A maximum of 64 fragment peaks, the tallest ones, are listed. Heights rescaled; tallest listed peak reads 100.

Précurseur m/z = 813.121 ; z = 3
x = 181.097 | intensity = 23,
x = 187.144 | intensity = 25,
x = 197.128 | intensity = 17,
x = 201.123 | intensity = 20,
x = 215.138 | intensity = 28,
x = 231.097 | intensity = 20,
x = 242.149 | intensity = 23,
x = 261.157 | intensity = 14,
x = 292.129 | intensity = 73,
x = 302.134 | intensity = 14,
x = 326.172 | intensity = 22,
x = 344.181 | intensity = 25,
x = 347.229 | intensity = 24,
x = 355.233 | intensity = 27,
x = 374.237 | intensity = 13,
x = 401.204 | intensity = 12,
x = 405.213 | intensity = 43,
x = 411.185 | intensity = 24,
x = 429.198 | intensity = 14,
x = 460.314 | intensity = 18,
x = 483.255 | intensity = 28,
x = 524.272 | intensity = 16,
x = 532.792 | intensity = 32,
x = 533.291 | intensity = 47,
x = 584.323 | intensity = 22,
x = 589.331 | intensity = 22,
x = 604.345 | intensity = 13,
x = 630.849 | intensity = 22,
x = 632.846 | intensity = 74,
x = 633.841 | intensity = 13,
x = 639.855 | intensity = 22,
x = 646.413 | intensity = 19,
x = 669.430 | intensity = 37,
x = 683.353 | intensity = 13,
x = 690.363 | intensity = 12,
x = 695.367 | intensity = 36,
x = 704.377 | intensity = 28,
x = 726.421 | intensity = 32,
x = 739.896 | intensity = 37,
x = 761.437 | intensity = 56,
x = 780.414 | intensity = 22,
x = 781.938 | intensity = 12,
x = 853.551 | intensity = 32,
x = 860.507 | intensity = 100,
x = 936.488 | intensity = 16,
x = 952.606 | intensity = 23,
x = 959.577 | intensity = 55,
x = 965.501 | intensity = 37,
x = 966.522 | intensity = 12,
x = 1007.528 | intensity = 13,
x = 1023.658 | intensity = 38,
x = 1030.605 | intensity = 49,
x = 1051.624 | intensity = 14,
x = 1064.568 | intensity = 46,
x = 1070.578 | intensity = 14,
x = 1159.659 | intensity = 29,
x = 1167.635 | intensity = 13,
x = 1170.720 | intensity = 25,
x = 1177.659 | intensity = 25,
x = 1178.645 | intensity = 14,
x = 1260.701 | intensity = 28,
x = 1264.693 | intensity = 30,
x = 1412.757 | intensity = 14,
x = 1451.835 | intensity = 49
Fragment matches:
m/z 187.144: internal-LT-28
m/z 197.128: internal-LT-18
m/z 201.123: internal-LS
m/z 215.138: internal-LT
m/z 231.097: internal-TE
m/z 302.134: internal-TEA
m/z 326.172: internal-LTE-18
m/z 344.181: internal-LTE
m/z 347.229: y3
m/z 401.204: internal-TEAV
m/z 429.198: internal-ELAD
m/z 460.314: y4
m/z 483.255: b9^2
m/z 524.272: b10-17^2
m/z 532.792: b10^2
m/z 589.331: b11^2
m/z 630.849: y12^2
m/z 639.855: b12^2
m/z 646.413: y6
m/z 695.367: b13-18^2
m/z 704.377: b13^2
m/z 739.896: b14^2
m/z 761.437: y7
m/z 860.507: y8
m/z 959.577: y9
m/z 965.501: b9
m/z 1030.605: y10
m/z 1064.568: b10
m/z 1159.659: y11
m/z 1177.659: b11
m/z 1260.701: y12
Peptide candidates:
#1 TKVHAELADVLTEAVVDSVLSIK	firm, 99%
Modified residues: none | Explained intensity: 52% | Bonds covered: 11 of 22 | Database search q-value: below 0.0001 | Precursor neutral mass: 2436.341 Da | Order not shown by the fragments: T1-D9, S18-V19, S21-K23

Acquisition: Species sampled: Cricetulus griseus. Digestion was done with trypsin. Fragmentation: HCD; instrument: Orbitrap Eclipse.